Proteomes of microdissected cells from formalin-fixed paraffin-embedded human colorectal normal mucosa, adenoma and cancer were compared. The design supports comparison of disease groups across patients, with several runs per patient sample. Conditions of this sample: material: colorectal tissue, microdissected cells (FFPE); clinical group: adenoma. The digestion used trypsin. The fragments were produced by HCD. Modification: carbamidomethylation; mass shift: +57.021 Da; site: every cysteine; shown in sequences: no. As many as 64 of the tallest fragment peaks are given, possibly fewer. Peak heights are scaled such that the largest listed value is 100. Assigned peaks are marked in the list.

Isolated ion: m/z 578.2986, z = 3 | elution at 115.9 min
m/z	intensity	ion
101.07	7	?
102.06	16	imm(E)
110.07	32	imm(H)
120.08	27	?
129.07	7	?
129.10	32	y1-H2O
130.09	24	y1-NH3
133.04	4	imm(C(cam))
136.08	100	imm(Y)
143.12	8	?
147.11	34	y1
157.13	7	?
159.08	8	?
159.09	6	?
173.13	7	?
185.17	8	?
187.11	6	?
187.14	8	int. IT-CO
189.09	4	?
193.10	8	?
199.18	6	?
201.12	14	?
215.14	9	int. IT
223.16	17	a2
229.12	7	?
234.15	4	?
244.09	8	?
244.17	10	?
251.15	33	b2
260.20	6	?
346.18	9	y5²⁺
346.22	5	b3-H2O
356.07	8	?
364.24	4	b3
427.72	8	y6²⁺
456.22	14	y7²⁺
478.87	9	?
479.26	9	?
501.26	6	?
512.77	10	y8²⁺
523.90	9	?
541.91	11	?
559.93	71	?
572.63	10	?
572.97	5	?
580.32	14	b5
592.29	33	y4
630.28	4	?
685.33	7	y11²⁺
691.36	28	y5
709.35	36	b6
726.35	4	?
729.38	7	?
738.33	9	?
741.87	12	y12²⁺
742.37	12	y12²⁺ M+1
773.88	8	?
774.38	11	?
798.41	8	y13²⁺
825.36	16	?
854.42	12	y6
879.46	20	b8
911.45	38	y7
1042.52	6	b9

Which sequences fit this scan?
HLITDELGYVCERK [99%]

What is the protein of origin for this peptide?
SREBP regulating gene protein (SPRING1, Q9H741), residues 83 to 96.

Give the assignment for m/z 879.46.
m/z 879.46 is assigned as b8, that is, the first 8 residues (HLITDELG), charge 1+.